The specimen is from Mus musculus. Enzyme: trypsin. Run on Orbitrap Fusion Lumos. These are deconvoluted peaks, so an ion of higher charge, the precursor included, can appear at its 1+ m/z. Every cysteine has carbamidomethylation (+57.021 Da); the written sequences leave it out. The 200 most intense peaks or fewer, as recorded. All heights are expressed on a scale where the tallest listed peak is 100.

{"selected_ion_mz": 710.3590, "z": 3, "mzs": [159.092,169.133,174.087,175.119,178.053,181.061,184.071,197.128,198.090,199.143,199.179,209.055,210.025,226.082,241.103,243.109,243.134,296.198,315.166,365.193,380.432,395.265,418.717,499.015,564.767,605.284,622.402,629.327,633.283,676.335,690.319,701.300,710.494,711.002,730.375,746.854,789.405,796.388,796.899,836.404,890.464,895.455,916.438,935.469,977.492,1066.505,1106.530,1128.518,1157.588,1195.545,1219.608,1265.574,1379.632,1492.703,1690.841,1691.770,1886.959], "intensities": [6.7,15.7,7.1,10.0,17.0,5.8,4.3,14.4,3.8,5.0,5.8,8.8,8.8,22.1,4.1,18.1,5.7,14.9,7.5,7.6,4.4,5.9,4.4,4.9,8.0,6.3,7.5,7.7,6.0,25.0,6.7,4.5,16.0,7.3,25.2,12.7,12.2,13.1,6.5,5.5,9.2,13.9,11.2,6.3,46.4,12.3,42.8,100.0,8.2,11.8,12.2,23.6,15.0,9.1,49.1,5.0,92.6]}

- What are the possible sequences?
  NQPVVVLNHPDADTPEVER - 0.99

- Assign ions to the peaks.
  175.119 -> y1, 629.327 -> y5, 315.166 -> y5 2+, 730.375 -> y6, 916.438 -> y8, 1128.518 -> y10, 564.767 -> y10 2+, 1265.574 -> y11, 633.283 -> y11 2+, 1379.632 -> y12, 690.319 -> y12 2+, 1492.703 -> y13, 746.854 -> y13 2+, 796.388 -> y14 2+, 1690.841 -> y15, 895.455 -> y16 2+, 1886.959 -> y17, 243.109 -> b2, 935.469 -> y17-NH3 2+, 226.082 -> b2-NH3, 169.133 -> PV-CO internal, 197.128 -> PV internal, 199.143 -> VV internal, 296.198 -> PVV internal, 365.193 -> LNH internal, 395.265 -> PVVV internal

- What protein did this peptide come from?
  Zinc finger protein 518A (Znf518a, B2RRF6), residues 1340 to 1358; the same sequence is also encoded elsewhere (other genes: 1).

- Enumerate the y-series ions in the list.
  y1, y5, y6, y8, y10, y11, y12, y13, y14, y15, y16 and y17.

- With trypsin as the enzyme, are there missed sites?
  Zero missed sites.